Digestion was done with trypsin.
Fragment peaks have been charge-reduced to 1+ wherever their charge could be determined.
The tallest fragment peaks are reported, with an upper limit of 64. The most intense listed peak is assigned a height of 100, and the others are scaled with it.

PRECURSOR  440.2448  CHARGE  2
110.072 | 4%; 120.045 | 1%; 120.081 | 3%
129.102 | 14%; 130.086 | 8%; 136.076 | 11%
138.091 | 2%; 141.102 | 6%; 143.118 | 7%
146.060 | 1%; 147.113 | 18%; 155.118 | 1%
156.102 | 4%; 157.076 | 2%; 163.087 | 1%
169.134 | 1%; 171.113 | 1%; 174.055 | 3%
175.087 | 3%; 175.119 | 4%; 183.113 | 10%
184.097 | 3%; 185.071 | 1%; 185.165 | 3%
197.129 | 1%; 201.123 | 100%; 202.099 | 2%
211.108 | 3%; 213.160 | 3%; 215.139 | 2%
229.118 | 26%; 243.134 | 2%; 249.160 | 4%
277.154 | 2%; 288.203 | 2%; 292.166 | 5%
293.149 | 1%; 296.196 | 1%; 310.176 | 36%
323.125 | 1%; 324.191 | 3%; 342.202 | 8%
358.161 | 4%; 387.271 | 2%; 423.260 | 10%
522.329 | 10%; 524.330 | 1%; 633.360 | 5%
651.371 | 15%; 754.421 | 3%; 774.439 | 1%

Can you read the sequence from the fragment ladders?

The precursor appears at m/z 440.2448 with charge 2+; its neutral mass is 878.475 Da.

The y series is read from the C-terminus and starts from water plus a proton (19.018):
y1 147.113: +128.095 = K
y2 310.176: +163.063 = Y
y3 423.260: +113.084 = L/I
y4 522.329: +99.069 = V
y5 651.371: +129.042 = E
Difference between MH+ and the last y ion: 228.11 = a gap, perhaps D + L/I, or E + V, or M + P

In the b series, reading runs from the N-terminus and begins at a proton (1.007):
b2 229.118: +228.111 = a gap, perhaps D + L/I, or E + V, or M + P
b3 358.161: +129.043 = E

Partial sequence: <228.111>EVLYK. L stands for leucine or isoleucine, which have the same mass.

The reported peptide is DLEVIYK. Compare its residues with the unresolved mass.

The gap of 228.111 is DL, calculated 228.111.
Total: 878.475 Da calculated, 878.475 Da from the precursor.

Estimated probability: 0.99
Peak annotations:
m/z 129.102: y1-H2O
m/z 130.086: y1-NH3
m/z 136.076: imm. Y
m/z 147.113: y1
m/z 185.165: internal VI-CO
m/z 201.123: a2
m/z 211.108: b2-H2O
m/z 213.160: internal VI
m/z 215.139: internal LE-CO
m/z 229.118: b2
m/z 243.134: internal LE
m/z 249.160: internal IY-CO
m/z 277.154: internal IY
m/z 292.166: y2-H2O
m/z 293.149: y2-NH3
m/z 310.176: y2
m/z 324.191: internal LEV-H2O
m/z 342.202: internal LEV
m/z 358.161: b3
m/z 423.260: y3
m/z 522.329: y4
m/z 633.360: y5-H2O
m/z 651.371: y5